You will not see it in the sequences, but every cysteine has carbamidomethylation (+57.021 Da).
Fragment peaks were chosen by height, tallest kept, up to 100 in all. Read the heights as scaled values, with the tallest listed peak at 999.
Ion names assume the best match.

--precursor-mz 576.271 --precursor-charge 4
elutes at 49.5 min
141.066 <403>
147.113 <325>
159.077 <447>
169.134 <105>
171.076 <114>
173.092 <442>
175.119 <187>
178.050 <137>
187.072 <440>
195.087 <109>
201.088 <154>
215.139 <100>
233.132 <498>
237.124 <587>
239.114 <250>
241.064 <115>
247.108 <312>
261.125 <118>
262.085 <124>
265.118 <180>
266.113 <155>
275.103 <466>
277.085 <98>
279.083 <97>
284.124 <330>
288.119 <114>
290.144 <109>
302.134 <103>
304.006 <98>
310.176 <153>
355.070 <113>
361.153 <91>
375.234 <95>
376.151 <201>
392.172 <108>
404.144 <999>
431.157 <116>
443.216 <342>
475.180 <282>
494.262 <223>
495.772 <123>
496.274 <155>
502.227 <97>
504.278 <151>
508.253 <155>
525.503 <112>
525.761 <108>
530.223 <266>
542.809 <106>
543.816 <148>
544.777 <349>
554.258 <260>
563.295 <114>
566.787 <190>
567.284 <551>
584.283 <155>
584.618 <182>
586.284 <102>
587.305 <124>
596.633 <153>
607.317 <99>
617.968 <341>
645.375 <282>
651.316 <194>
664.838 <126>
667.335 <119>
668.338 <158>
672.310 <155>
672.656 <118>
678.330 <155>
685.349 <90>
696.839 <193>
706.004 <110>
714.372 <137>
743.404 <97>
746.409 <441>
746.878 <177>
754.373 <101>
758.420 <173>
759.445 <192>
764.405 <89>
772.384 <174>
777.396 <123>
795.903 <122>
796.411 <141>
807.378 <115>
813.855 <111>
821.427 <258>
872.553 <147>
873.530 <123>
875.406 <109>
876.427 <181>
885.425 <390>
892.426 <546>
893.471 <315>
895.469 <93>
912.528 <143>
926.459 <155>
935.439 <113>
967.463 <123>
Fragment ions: 175.119 y(1), 504.278 y(4), 651.316 y(5), 885.425 y(7), 443.216 y(7)^2+, 696.839 y(12)^2+, 795.903 y(14)^2+, 584.283 y(15)^3+, 617.968 y(16)^3+, 706.004 y(18)^3+, 187.072 b(2), 288.119 b(3), 821.427 y(7)-CH4SO, 664.838 y(12)-CH4SO^2+, 159.077 a(2), 584.618 y(15)^3+ isotope, 796.411 y(14)^2+ isotope
Ranking: {"GETYTCVVGHEALPHM(ox)VTER": 0.99}
Modifications: oxidation on M16 | Observed mass: 2301.055 Da | Order not shown by the fragments: G1-E2, G9-L13, P14-H15, V17-E19

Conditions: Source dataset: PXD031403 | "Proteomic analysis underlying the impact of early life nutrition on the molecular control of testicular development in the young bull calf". Source species: Bos taurus. Experimental condition: material: testes parenchyma. The proteins had been digested by trypsin. Mass spectrometer Q Exactive, fragmentation HCD.